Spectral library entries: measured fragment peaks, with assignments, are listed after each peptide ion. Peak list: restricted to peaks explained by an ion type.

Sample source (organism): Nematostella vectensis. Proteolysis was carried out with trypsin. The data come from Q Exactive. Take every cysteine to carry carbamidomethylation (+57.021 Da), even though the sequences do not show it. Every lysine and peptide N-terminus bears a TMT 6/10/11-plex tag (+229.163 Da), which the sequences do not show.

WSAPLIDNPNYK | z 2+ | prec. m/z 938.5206
(136.075, 3) "imm(Y)"
(183.148, 4) "internal PL-CO"
(211.143, 5) "internal PL"
(212.102, 5) "internal NP"
(230.169, 100) "tag ion"
(376.274, 27) "y_1"
(388.253, 13) "a_1"
(416.248, 24) "b_1"
(439.254, 4) "internal PLID"
(475.284, 5) "a_2"
(485.267, 3) "b_2-H2O"
(503.279, 34) "b_2"
(539.337, 14) "y_2"
(546.321, 14) "a_3"
(553.300, 2) "internal PLIDN"
(556.307, 6) "b_3-H2O"
(574.316, 32) "b_3"
(653.378, 3) "y_3"
(671.371, 3) "b_4"
(750.431, 35) "y_4"
(756.459, 3) "a_5"
(784.453, 13) "b_5"
(847.445, 3) "y_5-NH3"
(864.474, 18) "y_5"
(897.536, 5) "b_6"
(979.499, 8) "y_6"
(1012.563, 13) "b_7"
(1092.583, 4) "y_7"
(1126.604, 5) "b_8"
(1302.720, 10) "y_9"
(1373.762, 2) "y_10"
(1460.795, 2) "y_11"
ID confidence: high

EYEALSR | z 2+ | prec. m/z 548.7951
(102.055, 7) "imm(E)"
(112.087, 19) "imm(R-NH3)"
(136.075, 10) "imm(Y)"
(157.108, 3) "y_1-H2O"
(158.092, 32) "y_1-NH3"
(175.118, 91) "y_1"
(185.128, 4) "internal AL"
(230.169, 79) "tag ion"
(244.139, 4) "y_2-H2O"
(245.123, 36) "y_2-NH3"
(262.150, 13) "y_2"
(293.112, 7) "internal YE"
(331.216, 17) "a_1"
(358.207, 9) "y_3-NH3"
(359.211, 33) "b_1"
(364.148, 8) "internal YEA"
(375.234, 4) "y_3"
(446.270, 39) "y_4"
(494.279, 6) "a_2"
(522.274, 19) "b_2"
(539.788, 28) "precursor-H2O++"
(575.313, 7) "y_5"
(623.321, 10) "a_3"
(651.316, 70) "b_3"
(694.357, 11) "a_4"
(722.352, 100) "b_4"
(738.375, 28) "y_6"
(807.439, 6) "a_5"
(835.437, 33) "b_5"
(922.464, 7) "b_6"
ID confidence: high

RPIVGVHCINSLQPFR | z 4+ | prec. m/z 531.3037
(101.071, 8) "imm(Q)"
(110.071, 100) "imm(H)"
(111.073, 4) "imm(H) isotope"
(112.087, 3) "imm(R-NH3)"
(120.080, 15) "imm(F)"
(133.042, 56) "imm(C(cam))"
(158.092, 5) "y_1-NH3"
(175.118, 31) "y_1"
(202.081, 4) "internal NS"
(217.132, 5) "internal PF-CO"
(230.169, 8) "tag ion"
(245.127, 5) "internal PF"
(322.186, 5) "y_2"
(386.271, 3) "b_1"
(402.212, 17) "y_3-NH3"
(419.238, 42) "y_3"
(529.286, 10) "y_4-H2O"
(547.296, 12) "y_4"
(660.380, 11) "y_5"
(747.411, 18) "y_6"
(752.495, 15) "b_5"
(823.568, 42) "a_6"
(844.427, 6) "y_7-NH3"
(851.563, 68) "b_6"
(861.454, 32) "y_7"
(960.626, 34) "a_7"
(974.536, 6) "y_8"
(988.621, 87) "b_7"
(1120.656, 49) "a_8"
(1131.622, 3) "b_8-NH3"
(1148.651, 42) "b_8"
(1233.740, 13) "a_9"
(1261.736, 3) "b_9"
(1375.776, 16) "b_10"
(1444.799, 10) "b_11-H2O"
(1462.808, 8) "b_11"
ID confidence: high

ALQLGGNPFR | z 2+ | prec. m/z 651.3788
(112.087, 7) "imm(R-NH3)"
(120.081, 11) "imm(F)"
(158.092, 8) "y_1-NH3"
(175.118, 61) "y_1"
(217.133, 10) "internal PF-CO"
(230.169, 100) "tag ion"
(245.127, 8) "internal PF"
(273.211, 25) "a_1"
(301.206, 46) "b_1"
(305.159, 4) "y_2-NH3"
(386.295, 7) "a_2"
(402.212, 26) "y_3-NH3"
(414.290, 18) "b_2"
(419.238, 11) "y_3"
(514.354, 6) "a_3"
(516.255, 6) "y_4-NH3"
(542.348, 33) "b_3"
(647.323, 13) "y_6"
(655.435, 12) "b_4"
(712.452, 8) "b_5"
(760.407, 14) "y_7"
(769.473, 12) "b_6"
(855.520, 10) "a_7"
(865.506, 9) "b_7-H2O"
(883.515, 38) "b_7"
(1001.548, 20) "y_9"
ID confidence: high

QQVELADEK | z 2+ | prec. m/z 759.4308
(330.232, 25) "a_1"
(358.227, 62) "b_1"
(376.274, 60) "y_1"
(486.285, 60) "b_2"
(505.316, 100) "y_2"
(557.357, 17) "a_3"
(585.353, 32) "b_3"
(620.342, 23) "y_3"
(691.379, 29) "y_4"
(714.393, 54) "b_4"
(750.914, 26) "precursor-NH3++"
(804.462, 31) "y_5"
(827.478, 32) "b_5"
(898.513, 19) "b_6"
(933.502, 30) "y_6"
(1013.540, 56) "b_7"
(1032.574, 21) "y_7"
(1142.587, 19) "b_8"
(1160.629, 26) "y_8"
ID confidence: high